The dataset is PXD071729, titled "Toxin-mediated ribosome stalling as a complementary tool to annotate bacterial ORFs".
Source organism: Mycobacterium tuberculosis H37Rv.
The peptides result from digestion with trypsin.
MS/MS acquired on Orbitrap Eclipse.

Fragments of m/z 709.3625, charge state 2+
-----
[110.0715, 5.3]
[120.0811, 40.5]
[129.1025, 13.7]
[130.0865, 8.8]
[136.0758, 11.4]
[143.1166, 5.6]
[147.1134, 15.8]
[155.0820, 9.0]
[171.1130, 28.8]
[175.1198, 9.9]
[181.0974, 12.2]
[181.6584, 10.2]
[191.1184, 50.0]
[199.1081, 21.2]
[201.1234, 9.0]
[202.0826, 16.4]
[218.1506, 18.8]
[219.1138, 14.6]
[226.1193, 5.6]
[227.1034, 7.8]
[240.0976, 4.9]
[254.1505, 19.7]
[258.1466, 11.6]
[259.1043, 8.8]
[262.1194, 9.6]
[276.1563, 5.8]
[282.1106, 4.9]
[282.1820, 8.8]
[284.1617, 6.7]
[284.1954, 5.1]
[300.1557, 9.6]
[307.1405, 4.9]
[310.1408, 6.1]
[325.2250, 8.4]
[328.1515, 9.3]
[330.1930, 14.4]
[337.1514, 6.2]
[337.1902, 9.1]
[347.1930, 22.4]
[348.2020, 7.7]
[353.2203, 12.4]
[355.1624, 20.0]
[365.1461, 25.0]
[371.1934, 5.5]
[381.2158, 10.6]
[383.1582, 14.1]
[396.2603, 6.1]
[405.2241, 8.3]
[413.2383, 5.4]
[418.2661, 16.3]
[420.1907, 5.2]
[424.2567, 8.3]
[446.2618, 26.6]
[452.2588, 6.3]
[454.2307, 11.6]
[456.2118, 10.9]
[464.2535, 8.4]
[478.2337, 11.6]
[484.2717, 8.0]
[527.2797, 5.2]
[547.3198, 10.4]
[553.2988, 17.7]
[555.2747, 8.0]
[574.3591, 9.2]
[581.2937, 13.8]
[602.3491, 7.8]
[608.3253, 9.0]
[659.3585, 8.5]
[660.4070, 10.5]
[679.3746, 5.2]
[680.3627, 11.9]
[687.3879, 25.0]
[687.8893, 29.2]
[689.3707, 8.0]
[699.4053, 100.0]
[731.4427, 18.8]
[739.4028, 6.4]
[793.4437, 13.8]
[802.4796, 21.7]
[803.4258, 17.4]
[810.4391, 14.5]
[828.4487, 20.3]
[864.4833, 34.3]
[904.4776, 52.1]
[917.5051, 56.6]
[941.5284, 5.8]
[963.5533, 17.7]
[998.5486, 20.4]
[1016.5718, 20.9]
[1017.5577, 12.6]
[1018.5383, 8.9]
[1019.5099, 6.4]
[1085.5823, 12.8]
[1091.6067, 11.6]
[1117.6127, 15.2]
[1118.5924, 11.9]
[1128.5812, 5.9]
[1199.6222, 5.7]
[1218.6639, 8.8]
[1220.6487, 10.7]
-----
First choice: AFNSGLEPGVVAEK (confidence 90%)
Chemical formula: C63H100N16O21
Calculated mass: 1416.7249 Da
Matched intensity: 33%
Bond coverage: 11 of 13
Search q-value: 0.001
Protein: Chaperonin GroEL 2 (groEL2, P9WPE7)
Measured neutral mass: 1416.710 Da
Termini: one end was not made by the enzyme
Explained peaks: Imm-F 120.0811, y1-H2O 129.1025, y1-NH3 130.0865, y1 147.1134, a2 191.1184, b2 219.1138, PGV internal 254.1505, y2-H2O 258.1466, NSG internal 259.1043, y2 276.1563, GLE internal 300.1557, y3 347.1930, PGVV internal 353.2203, b4 420.1907, PGVVA internal 424.2567, y4 446.2618, PGVVAE internal 553.2988, y6 602.3491, y7 699.4053, y8-H2O 810.4391, y8 828.4487, y9 941.5284, y10 998.5486, y11 1085.5823, y12 1199.6222